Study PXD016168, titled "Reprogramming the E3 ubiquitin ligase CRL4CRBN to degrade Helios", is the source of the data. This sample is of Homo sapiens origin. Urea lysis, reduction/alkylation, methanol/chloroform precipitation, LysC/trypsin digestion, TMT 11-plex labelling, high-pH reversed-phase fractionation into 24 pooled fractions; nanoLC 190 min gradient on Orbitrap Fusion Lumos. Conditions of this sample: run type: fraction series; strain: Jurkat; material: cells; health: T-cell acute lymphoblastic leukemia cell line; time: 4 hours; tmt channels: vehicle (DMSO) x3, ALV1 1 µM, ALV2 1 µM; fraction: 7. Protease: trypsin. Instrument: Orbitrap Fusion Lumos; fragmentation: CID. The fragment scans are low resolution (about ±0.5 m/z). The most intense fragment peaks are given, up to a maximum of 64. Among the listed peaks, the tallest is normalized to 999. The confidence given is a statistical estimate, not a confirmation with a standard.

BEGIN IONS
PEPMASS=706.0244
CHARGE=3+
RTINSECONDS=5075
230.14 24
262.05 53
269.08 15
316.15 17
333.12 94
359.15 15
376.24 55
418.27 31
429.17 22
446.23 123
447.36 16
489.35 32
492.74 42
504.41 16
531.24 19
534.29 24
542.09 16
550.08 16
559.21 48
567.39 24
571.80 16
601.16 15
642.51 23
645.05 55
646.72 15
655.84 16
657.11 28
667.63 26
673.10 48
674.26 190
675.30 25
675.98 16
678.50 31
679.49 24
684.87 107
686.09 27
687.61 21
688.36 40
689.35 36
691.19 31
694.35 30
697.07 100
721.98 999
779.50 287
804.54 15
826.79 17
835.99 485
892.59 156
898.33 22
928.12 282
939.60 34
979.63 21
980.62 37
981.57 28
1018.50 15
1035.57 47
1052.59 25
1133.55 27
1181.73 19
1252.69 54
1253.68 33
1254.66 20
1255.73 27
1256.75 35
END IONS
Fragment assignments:
b(2) 262.05
b(3) 333.12
y(1) 376.24
b(4) 446.23
y(3) 534.29
b(5) 559.21
y(8)^2 567.39
b(6) 674.26
b(6) isotope 675.30
y(11)^2 721.98
y(12)^2 779.50
y(13)^2 835.99
y(14)^2 892.59
y(15)^2 928.12
y(8) 1133.55
Candidate: NM[+15.9949]AILDPPDADHLYSAK[+229.1629]
How sure: high, 99%
PTMs: oxidation on M2 and a TMT 6/10/11-plex tag on K17
Molecular formula: C90[13C]4H147N22[15N]O30S
Calculated monoisotopic mass: 2115.0509 Da
Precursor mass error: +0.2 ppm
Intensity explained: 67%
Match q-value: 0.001
From protein: Cell division cycle and apoptosis regulator protein 1 (CCAR1, Q8IX12)
Observed mass: 2115.051 Da
Order not shown by the fragments: N1-M2, P7-D9, A10-Y14, S15-A16